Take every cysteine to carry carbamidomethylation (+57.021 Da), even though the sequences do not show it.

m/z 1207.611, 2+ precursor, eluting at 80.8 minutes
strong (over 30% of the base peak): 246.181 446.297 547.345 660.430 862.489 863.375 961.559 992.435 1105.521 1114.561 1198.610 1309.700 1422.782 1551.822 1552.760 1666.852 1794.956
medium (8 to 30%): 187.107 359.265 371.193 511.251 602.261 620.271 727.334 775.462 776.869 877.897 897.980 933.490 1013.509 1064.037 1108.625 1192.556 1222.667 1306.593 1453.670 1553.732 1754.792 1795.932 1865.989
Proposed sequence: SVTTCAKDEISNFVSDLTSLVK
Conf.: 99%
Mods: only the fixed ones
Calculated mass: 2413.2047 Da
Matched intensity: 90%
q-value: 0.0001
Species: Psylliodes chrysocephalus
Residues whose order the peaks leave open: S1-V2, V21-K22
Assigned peaks:
187.11 b2
246.18 y2
359.27 y3
371.19 b4-H2O
446.30 y4
547.35 y5
602.26 b6-H2O
620.27 b6
660.43 y6
727.33 b13++
775.46 y7
776.87 b14++
862.49 y8
877.90 b16++
897.98 y16++
933.49 y17++
961.56 y9
992.44 b9
1013.51 y18++
1064.04 y19++
1105.52 b10
1108.63 y10
1114.56 y20++
1192.56 b11
1198.61 parent-H2O++
1222.67 y11
1306.59 b12
1309.70 y12
1422.78 y13
1453.67 b13
1551.82 y14
1666.85 y15
1754.79 b16
1794.96 y16
1865.99 y17

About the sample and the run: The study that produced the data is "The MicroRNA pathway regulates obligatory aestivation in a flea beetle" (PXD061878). Sample organism: Psylliodes chrysocephalus. Sample details: material: whole body, adult females (pool of 4). Protease: trypsin. The peptide ions were fragmented by HCD; the mass spectrometer was Q Exactive.